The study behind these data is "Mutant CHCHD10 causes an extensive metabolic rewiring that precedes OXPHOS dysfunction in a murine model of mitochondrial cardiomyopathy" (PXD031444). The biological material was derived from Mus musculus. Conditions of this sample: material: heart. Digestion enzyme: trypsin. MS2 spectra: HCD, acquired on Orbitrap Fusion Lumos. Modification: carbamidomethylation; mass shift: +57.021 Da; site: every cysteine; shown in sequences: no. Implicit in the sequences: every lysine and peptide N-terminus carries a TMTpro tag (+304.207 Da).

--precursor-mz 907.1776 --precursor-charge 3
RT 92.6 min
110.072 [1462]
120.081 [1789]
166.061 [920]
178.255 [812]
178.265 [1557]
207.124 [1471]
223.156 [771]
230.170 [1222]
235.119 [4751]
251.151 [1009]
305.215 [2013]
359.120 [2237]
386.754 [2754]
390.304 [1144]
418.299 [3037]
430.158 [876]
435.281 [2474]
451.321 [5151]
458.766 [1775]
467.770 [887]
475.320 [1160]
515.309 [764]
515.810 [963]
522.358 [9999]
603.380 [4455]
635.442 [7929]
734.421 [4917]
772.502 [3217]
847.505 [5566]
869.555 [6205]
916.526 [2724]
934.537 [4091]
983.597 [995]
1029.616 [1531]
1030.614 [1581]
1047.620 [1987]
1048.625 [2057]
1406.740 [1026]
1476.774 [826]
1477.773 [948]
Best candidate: LGQMLSIQDDAFINPHLAK (confidence 99%)
PTMs: only the fixed ones
Elemental formula: C110[13C]14H201N27[15N]4O34S
Monoisotopic mass: 2718.5024 Da
Matched intensity: 90%
Backbone bonds with an ion: 14 of 18
Source protein: Atypical kinase COQ8A, mitochondrial (Coq8a, Q60936)
Location: 274-292
Taxon: Mus musculus
Precursor neutral mass: 2718.511 Da
Labelled peaks: 110.07 -> Imm-H; 120.08 -> Imm-F; 207.12 -> internal-PH-CO; 223.16 -> internal-HL-CO; 235.12 -> internal-PH; 251.15 -> internal-HL; 305.22 -> intact tag; 359.12 -> internal-QDD; 386.75 -> y4++; 390.30 -> a1; 418.30 -> b1; 430.16 -> internal-QDDA; 435.28 -> y5++; 451.32 -> y1; 475.32 -> b2; 522.36 -> y2; 603.38 -> b3; 635.44 -> y3; 734.42 -> b4; 772.50 -> y4; 847.51 -> b5; 869.56 -> y5; 916.53 -> b6-H2O; 934.54 -> b6; 983.60 -> y6; 1029.62 -> b7-H2O; 1030.61 -> b7-H2O iso1; 1047.62 -> b7; 1048.63 -> b7 iso1; 1476.77 -> b11; 1477.77 -> b11 iso1